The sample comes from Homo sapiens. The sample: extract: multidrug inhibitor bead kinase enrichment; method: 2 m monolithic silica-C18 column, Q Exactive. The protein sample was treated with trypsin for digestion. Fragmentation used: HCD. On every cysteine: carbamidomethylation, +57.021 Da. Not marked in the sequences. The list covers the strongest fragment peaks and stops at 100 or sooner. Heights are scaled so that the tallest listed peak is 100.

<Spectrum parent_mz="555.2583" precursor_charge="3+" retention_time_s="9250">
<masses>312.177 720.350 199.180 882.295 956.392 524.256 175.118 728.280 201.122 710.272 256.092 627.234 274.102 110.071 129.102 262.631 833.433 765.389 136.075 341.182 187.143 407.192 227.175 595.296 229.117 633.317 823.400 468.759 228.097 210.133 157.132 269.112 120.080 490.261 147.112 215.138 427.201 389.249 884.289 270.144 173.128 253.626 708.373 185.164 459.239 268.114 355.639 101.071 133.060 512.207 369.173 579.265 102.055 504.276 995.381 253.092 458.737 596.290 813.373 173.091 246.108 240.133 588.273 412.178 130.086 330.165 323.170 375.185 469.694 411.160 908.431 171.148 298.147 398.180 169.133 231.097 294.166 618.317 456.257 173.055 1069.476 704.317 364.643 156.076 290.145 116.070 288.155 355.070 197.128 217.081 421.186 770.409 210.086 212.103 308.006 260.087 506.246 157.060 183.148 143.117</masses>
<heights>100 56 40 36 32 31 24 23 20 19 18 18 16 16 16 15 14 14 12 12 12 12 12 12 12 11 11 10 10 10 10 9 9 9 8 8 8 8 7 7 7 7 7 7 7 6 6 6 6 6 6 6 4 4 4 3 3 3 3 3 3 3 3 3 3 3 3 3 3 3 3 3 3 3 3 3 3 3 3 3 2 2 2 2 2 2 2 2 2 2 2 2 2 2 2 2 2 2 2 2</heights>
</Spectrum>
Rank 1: HDSATDTIDIAPN(deam)HR (firm)
Modifications: deamidation on N13 | Formula: C68H106N22O27 | Theoretical neutral mass: 1662.7598 Da | Precursor mass error: -4.0 ppm | Matched intensity: 42% | Bond coverage: 12 of 14 | Source protein: TGF-beta receptor type-1 (TGFBR1, P36897) | Location: 358-372 | Taxon: Homo sapiens | Precursor neutral mass: 1662.753 Da
Fragment annotation: 312.177 y2 | 956.392 b9 | 524.256 y4 | 175.118 y1 | 728.280 b7 | 710.272 b7-H2O | 256.092 int(DSA-H2O) | 627.234 b6 | 274.102 int(DSA) | 110.071 imm(H) | 262.631 y4++ | 595.296 y5 | 823.400 y7 | 427.201 y3 | 708.373 y6 | 355.639 b7-H2O++ | 512.207 b5 | 253.092 b2 | 412.178 b8-H2O++ | 330.165 int(DTI) | 469.694 b9-H2O++ | 411.160 b4 | 298.147 y5++ | 294.166 y2-H2O | 1069.476 b10 | 364.643 b7++ | 421.186 b8++ | 506.246 y4-H2O